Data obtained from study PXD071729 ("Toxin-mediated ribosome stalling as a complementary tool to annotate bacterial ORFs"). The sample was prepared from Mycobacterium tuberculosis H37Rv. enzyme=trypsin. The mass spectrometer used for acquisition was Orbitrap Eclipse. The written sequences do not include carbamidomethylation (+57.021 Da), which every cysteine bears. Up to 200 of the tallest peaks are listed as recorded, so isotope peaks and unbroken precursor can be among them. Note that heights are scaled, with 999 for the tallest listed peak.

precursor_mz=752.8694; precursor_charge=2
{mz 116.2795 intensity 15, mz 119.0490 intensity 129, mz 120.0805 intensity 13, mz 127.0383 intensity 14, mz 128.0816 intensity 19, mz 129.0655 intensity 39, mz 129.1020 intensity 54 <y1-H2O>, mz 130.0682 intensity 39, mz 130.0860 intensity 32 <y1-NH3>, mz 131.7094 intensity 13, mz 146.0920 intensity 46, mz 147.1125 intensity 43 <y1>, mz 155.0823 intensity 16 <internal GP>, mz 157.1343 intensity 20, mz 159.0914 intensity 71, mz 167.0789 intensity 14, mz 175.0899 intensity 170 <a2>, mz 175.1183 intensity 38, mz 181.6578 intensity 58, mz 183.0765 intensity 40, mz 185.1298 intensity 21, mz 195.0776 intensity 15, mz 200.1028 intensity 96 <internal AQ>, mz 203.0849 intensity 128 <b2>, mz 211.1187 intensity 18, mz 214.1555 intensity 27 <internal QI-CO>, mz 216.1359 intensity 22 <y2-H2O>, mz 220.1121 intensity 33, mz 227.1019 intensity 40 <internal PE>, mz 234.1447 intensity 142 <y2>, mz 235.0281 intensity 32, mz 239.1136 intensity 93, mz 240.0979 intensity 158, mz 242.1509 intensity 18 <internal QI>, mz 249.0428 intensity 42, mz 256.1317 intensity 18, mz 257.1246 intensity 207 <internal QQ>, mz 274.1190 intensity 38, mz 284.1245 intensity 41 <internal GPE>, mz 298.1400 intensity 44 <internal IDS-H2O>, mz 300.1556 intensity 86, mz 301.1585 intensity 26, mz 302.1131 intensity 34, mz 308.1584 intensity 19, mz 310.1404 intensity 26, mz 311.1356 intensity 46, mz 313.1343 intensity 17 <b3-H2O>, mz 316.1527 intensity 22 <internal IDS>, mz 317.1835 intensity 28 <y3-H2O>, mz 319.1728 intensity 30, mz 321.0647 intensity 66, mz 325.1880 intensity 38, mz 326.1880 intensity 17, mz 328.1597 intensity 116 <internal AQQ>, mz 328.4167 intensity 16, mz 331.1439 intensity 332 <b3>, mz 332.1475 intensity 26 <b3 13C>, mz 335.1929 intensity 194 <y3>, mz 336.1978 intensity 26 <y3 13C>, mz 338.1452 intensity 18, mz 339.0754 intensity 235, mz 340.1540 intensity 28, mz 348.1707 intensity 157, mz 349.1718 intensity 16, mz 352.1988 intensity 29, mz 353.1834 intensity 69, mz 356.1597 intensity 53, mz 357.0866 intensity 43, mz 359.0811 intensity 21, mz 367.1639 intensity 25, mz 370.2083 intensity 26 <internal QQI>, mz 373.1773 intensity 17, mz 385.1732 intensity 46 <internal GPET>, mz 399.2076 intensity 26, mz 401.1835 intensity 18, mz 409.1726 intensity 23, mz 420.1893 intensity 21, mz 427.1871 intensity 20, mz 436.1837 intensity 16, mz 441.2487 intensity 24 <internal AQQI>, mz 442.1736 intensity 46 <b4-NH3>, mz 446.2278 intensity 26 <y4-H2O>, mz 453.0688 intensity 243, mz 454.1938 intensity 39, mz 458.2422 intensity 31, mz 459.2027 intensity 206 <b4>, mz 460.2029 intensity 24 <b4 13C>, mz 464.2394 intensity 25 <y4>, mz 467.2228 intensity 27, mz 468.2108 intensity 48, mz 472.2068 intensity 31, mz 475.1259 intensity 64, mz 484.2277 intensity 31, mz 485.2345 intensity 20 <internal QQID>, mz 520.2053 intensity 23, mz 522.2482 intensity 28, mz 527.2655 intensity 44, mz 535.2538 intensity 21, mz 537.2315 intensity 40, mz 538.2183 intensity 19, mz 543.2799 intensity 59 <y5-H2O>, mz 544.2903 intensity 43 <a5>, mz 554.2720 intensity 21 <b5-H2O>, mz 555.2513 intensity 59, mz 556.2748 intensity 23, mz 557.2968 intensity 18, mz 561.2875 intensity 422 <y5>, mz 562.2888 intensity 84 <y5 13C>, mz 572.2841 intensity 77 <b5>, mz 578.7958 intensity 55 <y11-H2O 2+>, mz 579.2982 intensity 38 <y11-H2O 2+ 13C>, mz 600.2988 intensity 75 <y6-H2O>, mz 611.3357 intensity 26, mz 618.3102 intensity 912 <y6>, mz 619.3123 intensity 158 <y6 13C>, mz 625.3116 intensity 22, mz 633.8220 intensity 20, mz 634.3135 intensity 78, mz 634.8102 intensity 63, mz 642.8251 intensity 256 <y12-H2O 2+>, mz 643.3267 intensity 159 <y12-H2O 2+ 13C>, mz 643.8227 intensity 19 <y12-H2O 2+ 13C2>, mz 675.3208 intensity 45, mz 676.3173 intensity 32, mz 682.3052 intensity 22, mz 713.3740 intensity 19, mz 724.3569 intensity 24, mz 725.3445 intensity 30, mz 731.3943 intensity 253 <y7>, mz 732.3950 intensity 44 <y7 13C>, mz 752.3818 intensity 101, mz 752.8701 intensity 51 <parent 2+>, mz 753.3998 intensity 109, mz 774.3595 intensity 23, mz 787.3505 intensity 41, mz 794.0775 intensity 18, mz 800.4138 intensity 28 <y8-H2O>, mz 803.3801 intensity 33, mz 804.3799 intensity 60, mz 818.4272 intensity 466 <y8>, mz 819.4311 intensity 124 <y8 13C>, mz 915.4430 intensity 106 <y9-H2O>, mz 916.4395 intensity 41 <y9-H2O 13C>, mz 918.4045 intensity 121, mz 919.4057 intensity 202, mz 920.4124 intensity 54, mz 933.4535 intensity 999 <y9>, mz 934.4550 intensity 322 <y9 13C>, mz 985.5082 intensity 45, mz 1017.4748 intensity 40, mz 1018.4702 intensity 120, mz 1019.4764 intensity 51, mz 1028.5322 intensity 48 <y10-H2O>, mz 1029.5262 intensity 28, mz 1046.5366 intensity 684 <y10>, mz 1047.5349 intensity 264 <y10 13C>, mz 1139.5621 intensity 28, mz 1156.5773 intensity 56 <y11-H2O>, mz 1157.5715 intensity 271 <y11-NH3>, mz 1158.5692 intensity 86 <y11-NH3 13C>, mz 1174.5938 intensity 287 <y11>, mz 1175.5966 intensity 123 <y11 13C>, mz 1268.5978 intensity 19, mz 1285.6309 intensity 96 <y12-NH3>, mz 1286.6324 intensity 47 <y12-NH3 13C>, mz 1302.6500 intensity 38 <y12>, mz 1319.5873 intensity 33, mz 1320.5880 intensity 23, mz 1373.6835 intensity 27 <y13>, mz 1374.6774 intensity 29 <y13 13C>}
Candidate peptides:
- MAQQIDSLGPETSK (secure, 99%)
Modified residues: none
Formula: C62H105N17O24S
Explained intensity: 67%
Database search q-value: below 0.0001
Observed mass: 1503.724 Da
Probable co-eluting peptide: LADWVDQNGNAGSR [z=2] - y1 at 175.1183, b2 at 185.1298, b3 at 300.1556, y3 at 319.1728, y7 at 675.3208, y8 at 803.3801, y9 at 918.4045, y10 at 1017.4748